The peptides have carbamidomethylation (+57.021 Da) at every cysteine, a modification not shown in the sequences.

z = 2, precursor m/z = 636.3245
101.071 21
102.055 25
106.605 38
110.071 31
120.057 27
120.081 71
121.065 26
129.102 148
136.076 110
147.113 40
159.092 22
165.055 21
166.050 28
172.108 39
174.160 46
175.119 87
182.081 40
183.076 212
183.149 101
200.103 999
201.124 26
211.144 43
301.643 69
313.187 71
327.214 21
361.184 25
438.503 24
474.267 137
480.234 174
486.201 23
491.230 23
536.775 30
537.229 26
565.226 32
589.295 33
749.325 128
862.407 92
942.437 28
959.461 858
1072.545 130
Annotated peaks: 200.103 b2, 959.461 y8, 183.076 b2-NH3, 480.234 y8++, 474.267 y4, 1072.545 y9, 749.325 y6, 183.149 internal-IP-CO, 862.407 y7, 175.119 y1, 313.187 b3, 211.144 internal-IP, 172.108 a2, 589.295 y5, 536.775 y9++, 942.437 y8-NH3, 361.184 y3, 102.055 immonium E, 486.201 internal-PLCD, 101.071 immonium Q
Putative peptide: AQIPLCDIGER (99%)
Precursor mass error: +0.4 ppm; Explained intensity: 79%; Cleavages seen: 8 of 10; Measured neutral mass: 1270.634 Da; Order not shown by the fragments: A1-Q2, G9-E10

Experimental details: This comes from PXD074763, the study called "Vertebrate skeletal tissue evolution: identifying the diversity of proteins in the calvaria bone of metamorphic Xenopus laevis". Derived from Xenopus laevis. Recorded for this sample: material: calvaria bone (frontoparietal); time: stage NF60 (metamorphic tadpole). The digestion used trypsin. Fragmentation was carried out by HCD, with Q Exactive HF-X as the instrument.